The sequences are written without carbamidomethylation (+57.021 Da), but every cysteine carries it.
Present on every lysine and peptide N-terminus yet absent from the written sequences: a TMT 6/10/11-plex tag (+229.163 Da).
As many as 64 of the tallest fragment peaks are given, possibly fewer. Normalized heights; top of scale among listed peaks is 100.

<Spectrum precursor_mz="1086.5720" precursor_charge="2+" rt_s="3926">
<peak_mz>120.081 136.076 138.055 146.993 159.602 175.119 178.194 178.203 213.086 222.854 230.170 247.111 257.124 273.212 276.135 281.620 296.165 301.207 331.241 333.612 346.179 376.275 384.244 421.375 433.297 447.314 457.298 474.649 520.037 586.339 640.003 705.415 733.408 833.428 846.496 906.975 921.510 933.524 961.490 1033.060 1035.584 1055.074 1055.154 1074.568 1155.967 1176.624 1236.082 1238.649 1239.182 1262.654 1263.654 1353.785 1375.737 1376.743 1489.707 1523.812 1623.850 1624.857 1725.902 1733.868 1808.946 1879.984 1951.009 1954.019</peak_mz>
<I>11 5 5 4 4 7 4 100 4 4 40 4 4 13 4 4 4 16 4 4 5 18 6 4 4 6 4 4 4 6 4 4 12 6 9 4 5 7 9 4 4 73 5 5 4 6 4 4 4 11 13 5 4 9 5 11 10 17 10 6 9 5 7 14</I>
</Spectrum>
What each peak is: 120.081 imm. F; 175.119 y1; 230.170 whole tag; 273.212 a1; 301.207 b1; 384.244 b2-CH4SO; 586.339 b4-CH4SO; 733.408 b5-CH4SO; 833.428 y7; 846.496 b6-CH4SO; 933.524 b7-CH4SO; 961.490 y9; 1074.568 y10; 1262.654 y12; 1263.654 y12 isotope; 1375.737 y13; 1623.850 y15; 1624.857 y15 isotope
Proposed peptide: AM[+15.9949]TTFLSTLGAQCVIASR, 90%
PTMs: oxidation on M2 | Bond coverage: 8 of 17 | From protein: 2,4-dienoyl-CoA reductase [(3E)-enoyl-CoA-producing], mitochondrial (Decr1, Q9CQ62) | Taxon: Mus musculus

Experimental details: The sample comes from Mus musculus. Recorded for this sample: run type: fraction series; material: liver; genotype: Hlcs floxed; time: 24 h fasted; tmt mix: eGFP-injected control and iCre-injected Hlcs liver knockout; fraction: 10. Protease used: trypsin. MS2 spectra: HCD, acquired on Orbitrap Fusion Lumos.